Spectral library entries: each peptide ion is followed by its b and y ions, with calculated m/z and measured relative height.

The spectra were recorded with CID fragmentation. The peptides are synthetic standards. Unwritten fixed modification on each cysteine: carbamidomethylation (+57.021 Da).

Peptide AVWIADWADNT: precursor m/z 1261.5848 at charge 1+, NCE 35
    470.276: 6 (b4)
    541.313: 8 (b5)
    606.252: 8 (y5)
    656.340: 18 (b6)
    721.279: 7 (y6)
    792.316: 8 (y7)
    842.420: 95 (b7)
    905.400: 9 (y8)
    913.457: 100 (b8)
    1028.484: 41 (b9)
    1091.479: 36 (y9)
    1142.526: 67 (b10)

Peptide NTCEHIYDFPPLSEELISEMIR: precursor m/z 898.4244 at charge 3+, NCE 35
    288.203: 4 (y2)
    419.243: 8 (y3)
    548.286: 27 (y4)
    590.740: 3 (b9++)
    635.318: 55 (y5)
    639.266: 8 (b10++)
    642.230: 1 (b5)
    687.793: 4 (b11++)
    708.874: 2 (y12++)
    744.335: 15 (b12++)
    748.402: 48 (y6)
    755.314: 3 (b6)
    757.400: 100 (y13++)
    787.851: 14 (b13++)
    830.934: 13 (y14++)
    852.372: 10 (b14++)
    861.486: 22 (y7)
    888.448: 6 (y15++)
    916.893: 13 (b15++)
    918.377: 8 (b7)
    969.979: 2 (y16++)
    973.435: 44 (b16++)
    990.529: 11 (y8)
    1029.978: 62 (b17++)
    1033.404: 9 (b8)
    1073.494: 38 (b18++)
    1119.571: 10 (y9)
    1138.015: 15 (b19++)
    1180.473: 56 (b9)
    1203.535: 32 (b20++)
    1206.604: 13 (y10)
    1239.588: 2 (y20++)
    1260.077: 44 (b21++)
    1277.526: 2 (b10)
    1416.740: 10 (y12)
    1487.662: 2 (b12)
    1513.793: 3 (y13)

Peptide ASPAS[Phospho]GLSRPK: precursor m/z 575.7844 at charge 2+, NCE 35
    244.166: 3 (y2)
    256.129: 1 (b3)
    327.166: 2 (b4)
    400.267: 7 (y3)
    412.705: 1 (y7++)
    448.223: 59 (y8++)
    496.750: 100 (y9++)
    540.266: 5 (y10++)
    824.403: 6 (y7)
    895.440: 2 (y8)
    907.403: 4 (b9)
    992.492: 2 (y9)

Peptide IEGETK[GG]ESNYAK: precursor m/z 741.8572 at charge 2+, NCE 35
    218.150: 2 (y2)
    243.134: 7 (b2)
    300.155: 3 (b3)
    381.213: 9 (y3)
    429.198: 5 (b4)
    477.238: 4 (y7++)
    494.733: 1 (b8++)
    495.256: 9 (y4)
    527.762: 18 (y8++)
    530.246: 5 (b5)
    582.288: 31 (y5)
    592.283: 5 (y9++)
    620.794: 100 (y10++)
    668.804: 1 (b11++)
    685.315: 33 (y11++)
    711.331: 39 (y6)
    772.384: 11 (b6)
    901.426: 13 (b7)
    953.469: 26 (y7)
    988.458: 5 (b8)
    1054.516: 35 (y8)
    1102.501: 5 (b9)
    1183.559: 4 (y9)
    1240.580: 32 (y10)
    1265.564: 8 (b10)
    1336.602: 9 (b11)